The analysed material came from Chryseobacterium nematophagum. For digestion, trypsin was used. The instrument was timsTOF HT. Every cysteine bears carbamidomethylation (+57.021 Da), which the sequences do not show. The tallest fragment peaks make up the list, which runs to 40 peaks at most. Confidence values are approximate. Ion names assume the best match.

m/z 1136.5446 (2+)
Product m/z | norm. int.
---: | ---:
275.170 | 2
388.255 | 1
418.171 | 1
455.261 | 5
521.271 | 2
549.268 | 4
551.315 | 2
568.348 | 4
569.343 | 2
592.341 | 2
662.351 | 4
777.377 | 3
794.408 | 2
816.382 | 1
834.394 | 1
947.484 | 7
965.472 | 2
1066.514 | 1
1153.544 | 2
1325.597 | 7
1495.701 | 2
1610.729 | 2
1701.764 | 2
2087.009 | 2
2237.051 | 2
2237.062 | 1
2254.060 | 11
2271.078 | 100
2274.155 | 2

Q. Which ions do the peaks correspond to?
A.
| m/z | ion |
|---|---|
| 1325.597 | y14+ |
| 947.484 | b9+ |
| 662.351 | b6+ |
| 549.268 | b5+ |
| 777.377 | b7+ |
| 2087.009 | y21+ |
| 592.341 | y6+ |
| 275.170 | y3+ |
| 794.408 | y8+ |
| 1610.729 | y17+ |
| 1153.544 | y12+ |
| 521.271 | a5+ |
| 1495.701 | y16+ |
| 965.472 | y10+ |
| 388.255 | y4+ |
| 1066.514 | y11+ |
| 834.394 | b8+ |
| 418.171 | b4-H2O+ |
| 816.382 | b8-H2O+ |

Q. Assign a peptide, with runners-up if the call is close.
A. GQSYIIDGIGDSTGNSDGFIGAK (0.99)

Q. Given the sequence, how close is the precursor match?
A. The computed m/z is 1136.5400; the error is therefore +4.0 ppm.

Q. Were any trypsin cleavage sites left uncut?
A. Zero.